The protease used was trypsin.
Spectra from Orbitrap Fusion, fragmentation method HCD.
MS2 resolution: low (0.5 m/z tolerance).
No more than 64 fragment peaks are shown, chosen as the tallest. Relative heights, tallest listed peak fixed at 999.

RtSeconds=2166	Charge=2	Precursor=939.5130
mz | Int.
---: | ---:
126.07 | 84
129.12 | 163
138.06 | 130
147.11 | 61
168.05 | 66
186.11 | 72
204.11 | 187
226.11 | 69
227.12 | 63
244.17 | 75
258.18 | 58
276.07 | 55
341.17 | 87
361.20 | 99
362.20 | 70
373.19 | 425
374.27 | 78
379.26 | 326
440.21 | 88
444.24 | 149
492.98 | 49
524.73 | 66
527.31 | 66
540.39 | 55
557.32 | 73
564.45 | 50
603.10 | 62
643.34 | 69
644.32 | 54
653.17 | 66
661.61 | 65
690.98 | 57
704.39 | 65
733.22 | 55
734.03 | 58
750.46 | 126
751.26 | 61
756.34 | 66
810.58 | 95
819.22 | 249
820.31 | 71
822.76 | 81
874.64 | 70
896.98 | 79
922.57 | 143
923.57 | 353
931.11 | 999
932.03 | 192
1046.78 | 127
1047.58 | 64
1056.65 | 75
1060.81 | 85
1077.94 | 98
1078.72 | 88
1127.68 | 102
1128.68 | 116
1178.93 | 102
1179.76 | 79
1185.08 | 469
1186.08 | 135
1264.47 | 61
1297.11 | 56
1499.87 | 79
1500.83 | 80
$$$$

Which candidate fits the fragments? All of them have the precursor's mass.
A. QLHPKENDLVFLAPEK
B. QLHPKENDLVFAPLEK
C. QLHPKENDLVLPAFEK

Result: A, QLHPKENDLVFLAPEK.

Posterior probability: 99%
Fragment assignments: y3 = 373.19 | b3 = 379.26 | y14^2+ = 819.22 | y1-H2O = 129.12 | y4 = 444.24 | y13^2+ = 750.46 | y10-NH3 = 1128.68 | y10-H2O = 1127.68 | b3-H2O = 361.20 | y13 M+1 = 1500.83 | y13 = 1499.87 | y3 M+1 = 374.27 | y5 = 557.32 | y6 = 704.39 | y1 = 147.11 | y2-H2O = 258.18 | y2 = 276.07 | b6 = 733.22 | y5-NH3 = 540.39